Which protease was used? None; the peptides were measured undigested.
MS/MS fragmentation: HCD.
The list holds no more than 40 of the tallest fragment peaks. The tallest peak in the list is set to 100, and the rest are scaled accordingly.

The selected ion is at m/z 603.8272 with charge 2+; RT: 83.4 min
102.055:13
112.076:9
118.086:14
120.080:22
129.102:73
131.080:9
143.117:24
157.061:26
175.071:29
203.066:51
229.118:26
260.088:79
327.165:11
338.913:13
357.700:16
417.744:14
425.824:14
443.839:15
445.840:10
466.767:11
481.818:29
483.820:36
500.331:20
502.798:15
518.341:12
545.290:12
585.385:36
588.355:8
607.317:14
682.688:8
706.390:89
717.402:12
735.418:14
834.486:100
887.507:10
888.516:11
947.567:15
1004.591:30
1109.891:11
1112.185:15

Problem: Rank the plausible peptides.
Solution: SDGLKGRVFEV (high, 99%)

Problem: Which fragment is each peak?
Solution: 118.086 (y(1) +V) | 706.390 (y(6)) | 834.486 (y(7) +K) | 417.744 (y(7)^2+) | 947.567 (y(8) +L) | 1004.591 (y(9) +G) | 502.798 (y(9)^2+) | 203.066 (b(2) +SD) | 260.088 (b(3) +G) | 357.700 (b(7)^2+) | 545.290 (b(10)^2+ +VFE) | 229.118 (y(2)-H2O) | 175.071 (a(2)) | 102.055 (imm(E)) | 120.080 (imm(F))